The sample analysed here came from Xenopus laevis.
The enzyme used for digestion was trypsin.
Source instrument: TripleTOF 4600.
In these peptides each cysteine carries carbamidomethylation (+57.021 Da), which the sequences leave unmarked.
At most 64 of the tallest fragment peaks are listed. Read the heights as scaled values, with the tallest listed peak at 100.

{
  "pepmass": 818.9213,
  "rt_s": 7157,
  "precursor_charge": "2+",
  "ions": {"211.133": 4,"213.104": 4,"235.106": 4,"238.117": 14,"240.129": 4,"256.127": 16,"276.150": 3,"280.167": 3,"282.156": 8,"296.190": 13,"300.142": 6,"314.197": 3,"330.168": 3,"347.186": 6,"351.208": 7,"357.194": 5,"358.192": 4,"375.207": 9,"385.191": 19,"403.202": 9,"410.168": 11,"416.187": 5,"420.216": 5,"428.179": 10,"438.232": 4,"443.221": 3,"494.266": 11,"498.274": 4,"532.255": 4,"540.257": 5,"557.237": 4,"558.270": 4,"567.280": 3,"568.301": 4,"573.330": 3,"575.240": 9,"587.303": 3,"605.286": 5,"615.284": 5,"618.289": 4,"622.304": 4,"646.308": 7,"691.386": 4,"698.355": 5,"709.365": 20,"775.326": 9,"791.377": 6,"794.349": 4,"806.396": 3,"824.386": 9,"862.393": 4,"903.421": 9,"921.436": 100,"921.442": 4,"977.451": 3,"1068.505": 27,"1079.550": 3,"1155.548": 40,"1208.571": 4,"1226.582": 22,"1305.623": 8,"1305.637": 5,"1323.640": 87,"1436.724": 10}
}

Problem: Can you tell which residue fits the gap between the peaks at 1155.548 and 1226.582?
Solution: That is a gap of 71.034, so it matches alanine (A) (residue mass 71.037).

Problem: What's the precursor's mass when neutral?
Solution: Computed: 1635.828 Da. Method: (m/z − 1.00728) × 2.

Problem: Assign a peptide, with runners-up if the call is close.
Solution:
- LSLPASFPDSQFAEK | 0.99

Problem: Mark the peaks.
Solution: 330.168 y3-NH3 | 403.202 int. PASF | 428.179 int. PDSQ | 494.266 y4 | 605.286 y5-NH3 | 615.284 int. PASFPD | 709.365 y6 | 824.386 y7 | 903.421 y8-H2O | 921.436 y8 | 1068.505 y9 | 1155.548 y10 | 1208.571 y11-H2O | 1226.582 y11 | 1305.623 y12-H2O | 1323.640 y12 | 1436.724 y13